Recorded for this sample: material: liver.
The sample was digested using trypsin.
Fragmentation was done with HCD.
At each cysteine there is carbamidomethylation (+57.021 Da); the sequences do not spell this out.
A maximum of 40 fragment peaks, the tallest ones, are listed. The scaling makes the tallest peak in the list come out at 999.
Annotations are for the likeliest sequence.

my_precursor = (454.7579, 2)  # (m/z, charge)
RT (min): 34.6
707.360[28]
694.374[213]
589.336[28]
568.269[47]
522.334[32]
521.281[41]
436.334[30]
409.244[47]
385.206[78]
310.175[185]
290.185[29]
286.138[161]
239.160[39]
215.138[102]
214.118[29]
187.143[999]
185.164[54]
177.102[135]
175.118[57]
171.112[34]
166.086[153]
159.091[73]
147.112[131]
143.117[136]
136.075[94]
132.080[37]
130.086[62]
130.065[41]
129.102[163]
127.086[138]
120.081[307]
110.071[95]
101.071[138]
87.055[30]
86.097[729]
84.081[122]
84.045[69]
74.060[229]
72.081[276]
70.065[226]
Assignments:
  147.112 y1
  310.175 y2
  409.244 y3
  694.374 y6
  215.138 b2
  129.102 y1-H2O
  130.086 y1-NH3
  74.060 a1
  187.143 a2
  143.117 int(LG-CO)
  171.112 int(LG)
  286.138 int(LGD)
  385.206 int(GDIV)
  72.081 imm V
  84.081 imm K-NH3
  86.097 imm L/I
  136.075 imm Y
Possible peptides:
  TLGDIVYK | 0.99
Modified residues: none
Elemental formula: C42H69N9O13
Theoretical neutral mass: 907.5015 Da
Error: -0.3 ppm
Matched intensity: 67%
Bonds covered: 4 of 7
Precursor neutral mass: 907.501 Da
Peptide ends: one end was not made by the enzyme
Residues the ladder does not order: T1-L2, G3-I5